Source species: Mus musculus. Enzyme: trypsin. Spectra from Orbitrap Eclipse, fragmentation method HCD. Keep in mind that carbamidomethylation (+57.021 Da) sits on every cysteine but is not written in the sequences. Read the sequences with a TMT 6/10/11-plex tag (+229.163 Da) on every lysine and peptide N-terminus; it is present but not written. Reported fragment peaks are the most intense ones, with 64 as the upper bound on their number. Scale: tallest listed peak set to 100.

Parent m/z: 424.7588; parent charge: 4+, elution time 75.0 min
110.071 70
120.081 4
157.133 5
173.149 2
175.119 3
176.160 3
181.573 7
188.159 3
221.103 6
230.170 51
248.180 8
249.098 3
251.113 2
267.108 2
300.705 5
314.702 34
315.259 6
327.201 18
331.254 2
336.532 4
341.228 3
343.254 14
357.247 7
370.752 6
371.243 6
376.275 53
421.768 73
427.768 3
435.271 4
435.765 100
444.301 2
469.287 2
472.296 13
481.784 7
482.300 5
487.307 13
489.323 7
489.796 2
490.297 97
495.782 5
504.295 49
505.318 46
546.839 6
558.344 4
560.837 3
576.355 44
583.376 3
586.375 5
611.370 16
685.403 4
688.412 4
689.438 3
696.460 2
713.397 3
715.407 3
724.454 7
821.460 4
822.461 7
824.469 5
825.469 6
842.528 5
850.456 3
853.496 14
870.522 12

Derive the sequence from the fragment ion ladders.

A precursor at m/z 424.7588 with charge 4+ means a neutral mass of 1695.006 Da.

y ladder (C-terminus first), start = water + proton (19.018):
y1 376.275: +357.257 = K(+229.16)
y2 505.318: +129.043 = E
y3 576.355: +71.037 = A
y4 689.438: +113.083 = L/I
From the final y ion to the whole peptide (MH+): 1006.58 = a gap (residues unknown)

With a proton (1.007) as the starting point, the b ladder from the N-terminus reads:
b1 343.254: +342.247 = L/I with the terminal +229.16
b2 472.296: +129.042 = E
b ion 870.522: +398.226 = a gap (residues unknown)

Across the two ladders, b 870.522 to the complement of y 689.438: 137.06 = H

The steps fix LE<gap 398.226>HLAEK, where a mass stands for residues that they leave open. I and L are not distinguished.

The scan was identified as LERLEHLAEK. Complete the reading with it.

- RLE: calculated 398.228, observed 398.226
Peptide mass: 1695.008 Da (calculated).

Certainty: 99%
Labelled peaks: 376.275: y1, 505.318: y2, 576.355: y3, 689.438: y4, 343.254: b1, 472.296: b2, 314.702: b3++, 371.243: b4++, 870.522: b5, 435.765: b5++, 504.295: b6++, 336.532: b6+++, 560.837: b7++, 487.307: y2-H2O, 558.344: y3-H2O, 611.370: b3-NH3, 724.454: b4-NH3, 853.496: b5-NH3, 495.782: b6-NH3++, 315.259: a1, 444.301: a2, 842.528: a5, 249.098: internal-EH-H2O, 267.108: internal-EH, 110.071: imm H, 230.170: tag ion